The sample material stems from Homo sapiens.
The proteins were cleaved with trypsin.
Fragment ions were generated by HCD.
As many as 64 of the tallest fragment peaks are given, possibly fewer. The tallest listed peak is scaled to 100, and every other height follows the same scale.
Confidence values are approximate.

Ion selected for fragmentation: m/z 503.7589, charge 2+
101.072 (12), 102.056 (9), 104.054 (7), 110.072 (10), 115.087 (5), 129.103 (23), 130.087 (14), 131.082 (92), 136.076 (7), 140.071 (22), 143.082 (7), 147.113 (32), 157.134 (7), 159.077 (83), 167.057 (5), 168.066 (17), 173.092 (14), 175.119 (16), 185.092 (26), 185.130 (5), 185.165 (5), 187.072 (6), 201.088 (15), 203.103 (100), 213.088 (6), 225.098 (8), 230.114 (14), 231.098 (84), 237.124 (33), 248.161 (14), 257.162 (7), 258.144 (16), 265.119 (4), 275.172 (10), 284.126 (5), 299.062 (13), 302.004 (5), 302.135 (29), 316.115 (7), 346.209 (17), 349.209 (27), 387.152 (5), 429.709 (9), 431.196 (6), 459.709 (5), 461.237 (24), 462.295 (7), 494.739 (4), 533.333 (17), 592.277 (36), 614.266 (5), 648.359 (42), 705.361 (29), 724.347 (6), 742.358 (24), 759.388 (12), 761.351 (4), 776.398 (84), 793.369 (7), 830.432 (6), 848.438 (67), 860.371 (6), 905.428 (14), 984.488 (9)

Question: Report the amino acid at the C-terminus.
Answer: Lysine [K].

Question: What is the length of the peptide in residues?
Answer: Residue count: 10.

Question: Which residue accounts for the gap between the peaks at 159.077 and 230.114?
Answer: With a residue mass of 71.037, alanine (A) matches the gap of 71.037.

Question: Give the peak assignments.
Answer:
147.113: y1 +K
248.161: y2 +T
349.209: y3 +T
462.295: y4 +L
533.333: y5 +A
648.359: y6 +D
848.438: y8 +AE
159.077: b2 +SA
230.114: b3 +A
129.103: y1-H2O
130.087: y1-NH3
759.388: y7-H2O
830.432: y8-H2O
131.082: a2
316.115: int(AED)
387.152: int(AAED)
102.056: imm E

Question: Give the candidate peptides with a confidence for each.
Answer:
* SAAEDALTTK - almost certain, 99%

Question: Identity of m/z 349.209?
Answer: The annotation at m/z 349.209 is y3, which stands for the last 3 residues (TTK), charge 1+.

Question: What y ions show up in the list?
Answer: y1, y2, y3, y4, y5, y6 and y8.

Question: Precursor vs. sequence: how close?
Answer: Compared with the calculated m/z (503.7562), the error amounts to +5.4 ppm.

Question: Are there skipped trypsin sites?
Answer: None present.